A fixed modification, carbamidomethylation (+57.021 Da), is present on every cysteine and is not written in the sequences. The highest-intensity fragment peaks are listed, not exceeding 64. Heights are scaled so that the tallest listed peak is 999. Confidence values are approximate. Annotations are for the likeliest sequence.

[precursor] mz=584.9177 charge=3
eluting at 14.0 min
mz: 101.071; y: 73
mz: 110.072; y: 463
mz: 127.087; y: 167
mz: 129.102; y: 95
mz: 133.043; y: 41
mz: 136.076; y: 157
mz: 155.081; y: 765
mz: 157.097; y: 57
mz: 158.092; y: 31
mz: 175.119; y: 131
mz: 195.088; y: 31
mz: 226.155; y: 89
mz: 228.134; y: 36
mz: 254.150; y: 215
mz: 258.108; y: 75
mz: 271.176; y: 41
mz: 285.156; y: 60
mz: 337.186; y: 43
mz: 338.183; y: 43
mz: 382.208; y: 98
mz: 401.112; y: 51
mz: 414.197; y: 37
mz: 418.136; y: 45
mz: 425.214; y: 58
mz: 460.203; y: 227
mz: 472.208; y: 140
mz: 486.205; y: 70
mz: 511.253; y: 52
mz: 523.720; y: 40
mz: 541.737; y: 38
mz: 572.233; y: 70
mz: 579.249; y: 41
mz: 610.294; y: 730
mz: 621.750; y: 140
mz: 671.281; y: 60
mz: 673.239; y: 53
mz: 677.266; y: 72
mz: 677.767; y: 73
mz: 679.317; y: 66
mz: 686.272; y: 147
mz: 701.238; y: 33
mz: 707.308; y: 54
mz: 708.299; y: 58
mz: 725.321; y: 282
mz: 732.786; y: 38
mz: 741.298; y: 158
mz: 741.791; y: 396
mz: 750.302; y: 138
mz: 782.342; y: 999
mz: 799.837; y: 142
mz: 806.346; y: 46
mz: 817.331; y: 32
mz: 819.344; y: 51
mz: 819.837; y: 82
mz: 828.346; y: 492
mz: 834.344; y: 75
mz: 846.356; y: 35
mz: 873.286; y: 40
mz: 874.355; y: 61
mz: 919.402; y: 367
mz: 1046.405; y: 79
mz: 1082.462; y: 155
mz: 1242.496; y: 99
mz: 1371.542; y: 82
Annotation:
Q immonium	101.071
H immonium	110.072
a2+	127.087
internal GV-CO	129.102
C(cam) immonium	133.043
Y immonium	136.076
b2+	155.081
internal GV	157.097
y1-NH3+	158.092
y1+	175.119
internal HG	195.088
a3+	226.155
internal VQ	228.134
b3+	254.150
internal QE	258.108
internal GVQ	285.156
y2+	338.183
b4+	382.208
internal GVQE	414.197
internal QEC	418.136
y3+	425.214
y8++	460.203
b8++	486.205
b5+	511.253
y9++	541.737
b10++	572.233
y5+	610.294
y10++	621.750
b6+	671.281
y11-H2O++	677.266
y11-H2O++ isotope	677.767
y11++	686.272
y6-H2O+	707.308
y6+	725.321
y12-H2O++	741.298
y12-NH3++	741.791
y12++	750.302
y7+	782.342
y13++	799.837
a7+	806.346
y14-H2O++	819.344
y14-NH3++	819.837
y14++	828.346
b7+	834.344
y8+	919.402
y9+	1082.462
y10+	1242.496
y11+	1371.542
Possible sequences:
* PGVQECYHGN[Deamidated]GQSYR [high, 99%]
PTMs: deamidation on N10
Calculated mass: 1751.7322 Da
Error: -0.5 ppm
Bonds covered: 13 of 14
Neutral mass: 1751.731 Da

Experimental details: The sample comes from Homo sapiens. Sample conditions: material: high density lipoprotein (HDL) particles; clinical group: healthy control; fraction: SCX salt step 20 mM; method: 2D SCX/RP LC-MS/MS, Q Exactive. Digestion was done with trypsin. The spectra were recorded with HCD fragmentation.